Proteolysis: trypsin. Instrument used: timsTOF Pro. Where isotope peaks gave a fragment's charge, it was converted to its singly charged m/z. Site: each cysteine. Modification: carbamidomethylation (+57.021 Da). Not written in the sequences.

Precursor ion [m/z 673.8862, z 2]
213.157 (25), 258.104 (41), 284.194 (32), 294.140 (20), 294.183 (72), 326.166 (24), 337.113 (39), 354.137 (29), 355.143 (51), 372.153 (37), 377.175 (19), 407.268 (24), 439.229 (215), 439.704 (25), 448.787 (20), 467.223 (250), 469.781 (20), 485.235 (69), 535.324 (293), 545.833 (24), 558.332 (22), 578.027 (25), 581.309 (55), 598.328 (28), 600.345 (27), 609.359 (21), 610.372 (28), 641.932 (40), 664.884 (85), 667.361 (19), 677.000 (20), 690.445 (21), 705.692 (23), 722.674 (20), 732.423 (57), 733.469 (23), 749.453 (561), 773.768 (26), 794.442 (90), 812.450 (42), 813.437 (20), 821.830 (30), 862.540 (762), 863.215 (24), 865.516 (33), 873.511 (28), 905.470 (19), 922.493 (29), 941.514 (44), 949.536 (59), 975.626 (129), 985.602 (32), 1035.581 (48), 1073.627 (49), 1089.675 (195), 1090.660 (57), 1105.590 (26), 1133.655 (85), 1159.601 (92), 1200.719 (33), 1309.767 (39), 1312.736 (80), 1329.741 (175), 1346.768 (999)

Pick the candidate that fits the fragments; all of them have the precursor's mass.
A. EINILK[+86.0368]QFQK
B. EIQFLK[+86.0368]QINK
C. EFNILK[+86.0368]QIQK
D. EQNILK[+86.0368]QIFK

Answer: D
Matched b and y ions per candidate: 1 for A, 1 for B, 1 for C and 13 for D.

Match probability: 0.90
Fragment ions: b2 258.104, y2 294.183, b3-H2O 354.137, b3 372.153, y3 407.268, b4-H2O 467.223, b4 485.235, y4 535.324, b5 598.328, y9^2 609.359, precursor-H2O^2 664.884, y5-NH3 732.423, y5 749.453, b6-H2O 794.442, b6 812.450, y6 862.540, b7-H2O 922.493, y7 975.626, b8-H2O 1035.581, y8 1089.675, y9-NH3 1200.719, precursor 1346.768